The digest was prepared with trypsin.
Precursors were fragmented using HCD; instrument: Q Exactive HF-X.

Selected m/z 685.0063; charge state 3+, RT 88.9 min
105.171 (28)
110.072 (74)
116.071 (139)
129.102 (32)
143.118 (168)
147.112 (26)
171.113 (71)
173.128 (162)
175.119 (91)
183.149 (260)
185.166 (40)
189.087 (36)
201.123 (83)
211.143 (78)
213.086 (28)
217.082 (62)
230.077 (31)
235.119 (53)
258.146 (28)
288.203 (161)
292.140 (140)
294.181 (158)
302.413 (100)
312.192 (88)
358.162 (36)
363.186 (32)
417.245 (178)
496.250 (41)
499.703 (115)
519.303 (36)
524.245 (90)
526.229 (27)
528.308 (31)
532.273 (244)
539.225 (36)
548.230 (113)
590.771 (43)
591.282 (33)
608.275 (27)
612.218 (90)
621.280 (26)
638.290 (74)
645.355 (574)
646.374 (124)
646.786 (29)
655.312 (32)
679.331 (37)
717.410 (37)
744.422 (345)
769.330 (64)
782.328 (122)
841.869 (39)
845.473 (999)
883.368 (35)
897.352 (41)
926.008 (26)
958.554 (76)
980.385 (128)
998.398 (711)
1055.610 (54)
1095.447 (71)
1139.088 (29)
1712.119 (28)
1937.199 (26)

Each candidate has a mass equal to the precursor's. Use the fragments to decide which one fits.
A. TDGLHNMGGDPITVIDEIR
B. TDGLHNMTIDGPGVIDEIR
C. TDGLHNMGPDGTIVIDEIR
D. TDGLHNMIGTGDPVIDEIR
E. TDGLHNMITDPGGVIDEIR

Candidate A, TDGLHNMGGDPITVIDEIR. How many b and y ions does each candidate match? 19 for A, 10 for B, 13 for C, 10 for D and 10 for E.

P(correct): 99%
Fragment annotation: 175.12 is y1, 288.20 is y2, 417.25 is y3, 532.27 is y4, 645.36 is y5, 744.42 is y6, 845.47 is y7, 958.55 is y8, 1055.61 is y9, 528.31 is y9^2+, 217.08 is b2, 524.25 is b5, 638.29 is b6, 769.33 is b7, 883.37 is b9, 998.40 is b10, 499.70 is b10^2+, 1095.45 is b11, 548.23 is b11^2+, 519.30 is y9-H2O^2+, 980.39 is b10-H2O, 539.23 is b11-H2O^2+, 646.79 is b13-NH3^2+, 189.09 is a2, 496.25 is a5, 679.33 is precursor-NH3^3+, 143.12 is GL-CO internal, 171.11 is GL internal, 173.13 is TV-CO internal, 183.15 is PI-CO internal, 201.12 is TV internal, 211.14 is PI internal, 213.09 is DP internal, 230.08 is GGD internal, 294.18 is PIT-H2O internal, 312.19 is PIT internal, 358.16 is IDE internal, 110.07 is immonium H